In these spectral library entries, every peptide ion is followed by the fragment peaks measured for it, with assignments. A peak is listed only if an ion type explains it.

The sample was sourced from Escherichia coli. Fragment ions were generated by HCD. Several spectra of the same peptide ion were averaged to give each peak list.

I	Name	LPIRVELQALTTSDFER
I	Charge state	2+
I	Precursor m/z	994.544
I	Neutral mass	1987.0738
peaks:
1813.993 | 22 b16
1785.983 | 4 a16
1537.871 | 61 b14
1508.767 | 14 y13
1409.701 | 10 y12
1335.815 | 4 b12
1280.656 | 19 y11
1234.760 | 6 b11
1167.570 | 8 y10
1133.713 | 11 b10
1039.511 | 10 y9
1020.629 | 7 b9
986.042 | 100 precursor-NH3^2+
985.546 | 69 precursor-H2O^2+
968.482 | 7 y8
949.587 | 6 b8
938.008 | 4 y16^2+
929.494 | 4 y16-NH3^2+
889.478 | 4 y15^2+
855.389 | 7 y7
832.941 | 5 y14^2+
821.531 | 4 b7
754.345 | 4 y6
708.446 | 17 b6
691.419 | 5 b6-NH3
653.290 | 3 y5
566.262 | 3 y4
549.237 | 3 y4-NH3
480.333 | 10 b4
463.306 | 4 b4-NH3
451.233 | 78 y3
434.207 | 4 y3-NH3
287.137 | 3 y2-NH3
242.152 | 19 int. LQ
215.141 | 4 int. LT
211.145 | 6 b2
197.130 | 4 int. LT-H2O
183.150 | 6 a2
175.120 | 46 y1
158.094 | 3 y1-NH3
157.110 | 3 y1-H2O
ID confidence: almost certain

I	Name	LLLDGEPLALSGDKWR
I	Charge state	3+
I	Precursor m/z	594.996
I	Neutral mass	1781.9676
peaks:
1142.629 | 39 y10
1045.577 | 13 y9
932.495 | 37 y8
861.459 | 21 y7
748.371 | 34 y6
661.344 | 13 y5
571.819 | 25 y10^2+
489.296 | 20 y3
286.139 | 13 int. LDG
282.181 | 31 int. PLA
227.175 | 39 b2
199.180 | 100 a2
175.119 | 37 y1
159.092 | 15 imm(W)
ID confidence: almost certain

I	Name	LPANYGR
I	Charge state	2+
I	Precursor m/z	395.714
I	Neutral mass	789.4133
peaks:
677.335 | 27 y6
580.283 | 52 y5
509.246 | 30 y4
492.219 | 2 y4-NH3
387.200 | 2 precursor-NH3^2+
339.171 | 99 y6^2+
330.658 | 6 y6-NH3^2+
283.140 | 4 int. PAN
232.140 | 4 y2
211.144 | 7 b2
186.087 | 3 int. AN
183.149 | 12 a2
175.119 | 12 y1
169.097 | 17 int. PA
158.092 | 3 y1-NH3
141.102 | 21 int. PA-CO
136.076 | 21 imm(Y)
112.087 | 2 imm(R-NH3)
86.097 | 100 imm(L/I)
70.066 | 96 imm(P)
ID confidence: almost certain

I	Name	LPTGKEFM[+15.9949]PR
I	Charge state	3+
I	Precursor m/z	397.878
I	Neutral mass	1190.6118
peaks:
880.437 | 3 y7
695.321 | 6 y5
631.319 | 3 y5-CH4SO
566.276 | 3 y4
539.773 | 10 y9^2+
507.778 | 5 y9-CH4SO^2+
491.247 | 10 y8^2+
459.247 | 3 y8-CH4SO^2+
440.722 | 7 y7^2+
412.212 | 3 y6^2+
360.185 | 10 y9^3+
272.172 | 2 y2
211.145 | 2 b2
183.150 | 5 a2
175.120 | 3 y1
120.082 | 2 imm(F)
102.056 | 4 imm(E)
86.098 | 100 imm(L/I)
84.082 | 35 imm(K-NH3)
84.046 | 2 imm(E-H2O)
ID confidence: almost certain

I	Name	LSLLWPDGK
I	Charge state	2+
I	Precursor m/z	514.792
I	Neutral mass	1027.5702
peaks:
915.494 | 5 y8
828.462 | 4 y7
715.376 | 5 y6
602.293 | 15 y5
585.271 | 2 y5-NH3
584.283 | 2 y5-H2O
416.215 | 28 y4
398.204 | 3 y4-H2O
319.162 | 2 y3
314.208 | 4 b3
300.170 | 3 int. LW
296.197 | 10 b3-H2O
272.174 | 3 int. LW-CO
270.109 | 2 int. PDG
227.176 | 3 int. LL
204.135 | 9 y2
201.124 | 11 b2
199.181 | 6 int. LL-CO
187.108 | 5 y2-NH3
186.124 | 2 y2-H2O
183.113 | 3 b2-H2O
173.129 | 11 a2
159.092 | 16 imm(W)
147.113 | 9 y1
130.087 | 5 y1-NH3
129.103 | 14 y1-H2O
86.097 | 100 imm(L/I)
84.082 | 7 imm(K-NH3)
ID confidence: almost certain